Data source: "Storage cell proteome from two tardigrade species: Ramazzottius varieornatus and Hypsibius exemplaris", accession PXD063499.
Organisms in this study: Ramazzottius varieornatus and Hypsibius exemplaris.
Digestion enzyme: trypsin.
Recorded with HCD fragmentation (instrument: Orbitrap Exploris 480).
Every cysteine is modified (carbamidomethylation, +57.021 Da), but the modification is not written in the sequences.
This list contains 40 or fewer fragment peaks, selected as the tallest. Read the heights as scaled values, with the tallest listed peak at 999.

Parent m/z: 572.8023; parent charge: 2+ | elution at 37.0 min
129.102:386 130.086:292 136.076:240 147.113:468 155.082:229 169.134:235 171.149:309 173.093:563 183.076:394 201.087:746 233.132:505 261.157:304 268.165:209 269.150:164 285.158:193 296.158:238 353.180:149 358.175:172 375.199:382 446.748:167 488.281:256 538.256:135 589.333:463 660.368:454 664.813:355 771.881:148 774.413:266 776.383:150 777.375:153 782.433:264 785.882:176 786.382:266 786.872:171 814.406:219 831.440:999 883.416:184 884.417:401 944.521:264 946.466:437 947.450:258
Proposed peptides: {"EALGNATLNNK": 0.99}
Theoretical neutral mass: 1143.5884 Da
Precursor error: +1.4 ppm
Matched intensity: 59%
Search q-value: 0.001
Order taken from the database: E1-A2
Annotation: 129.102 y1-H2O, 130.086 y1-NH3, 147.113 y1, 173.093 a2, 183.076 b2-H2O, 201.087 b2, 261.157 y2, 285.158 int LGN, 296.158 b3-H2O, 353.180 b4-H2O, 358.175 y3-NH3, 375.199 y3, 488.281 y4, 538.256 b6-H2O, 589.333 y5, 660.368 y6, 774.413 y7, 814.406 y8-NH3, 831.440 y8, 944.521 y9